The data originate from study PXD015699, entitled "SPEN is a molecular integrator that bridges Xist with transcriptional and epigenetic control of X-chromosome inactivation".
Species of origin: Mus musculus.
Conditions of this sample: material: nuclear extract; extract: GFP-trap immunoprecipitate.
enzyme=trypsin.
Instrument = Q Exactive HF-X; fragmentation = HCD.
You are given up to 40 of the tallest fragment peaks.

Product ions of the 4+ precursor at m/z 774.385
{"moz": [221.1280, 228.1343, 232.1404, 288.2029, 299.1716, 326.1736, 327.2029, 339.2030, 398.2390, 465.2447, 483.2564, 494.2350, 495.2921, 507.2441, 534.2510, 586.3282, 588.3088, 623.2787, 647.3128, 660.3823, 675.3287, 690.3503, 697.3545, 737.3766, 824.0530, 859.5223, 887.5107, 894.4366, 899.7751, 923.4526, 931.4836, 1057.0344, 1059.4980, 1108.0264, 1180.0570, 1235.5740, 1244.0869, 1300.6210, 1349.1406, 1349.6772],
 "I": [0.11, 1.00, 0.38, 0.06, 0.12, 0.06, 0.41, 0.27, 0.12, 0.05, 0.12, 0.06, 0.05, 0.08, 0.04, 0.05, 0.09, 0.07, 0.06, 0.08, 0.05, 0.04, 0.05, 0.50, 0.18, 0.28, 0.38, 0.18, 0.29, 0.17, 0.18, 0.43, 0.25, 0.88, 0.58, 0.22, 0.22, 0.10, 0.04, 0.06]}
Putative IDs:
  VQVAPLQGSPPLSHDDRGFEVIEEFDGR, 90%
Modifications: none; Calculated monoisotopic mass: 3093.5156 Da; Backbone bonds with an ion: 11 of 27; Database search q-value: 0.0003; Observed mass: 3093.511 Da; Order not shown by the fragments: V1-Q2, G8-S9, P11-E23, F25-D26, G27-R28
Fragment annotation: b2 228.1343 | y19^2 1108.0264 | y21^2 1180.0570 | b20-H2O^2 1057.0344 | b3 327.2029 | y2 232.1404 | y24^3 899.7751 | internal PLQ 339.2030 | y18^2 1059.4980 | y22-NH3^2 1235.5740 | y22^2 1244.0869 | y25^3 923.4526 | internal PLQGS 483.2564 | internal QVA 299.1716 | b4 398.2390 | y23^2 1300.6210 | y5 623.2787 | internal PPLSHD 647.3128 | y4 494.2350 | b5 495.2921 | y24^2 1349.1406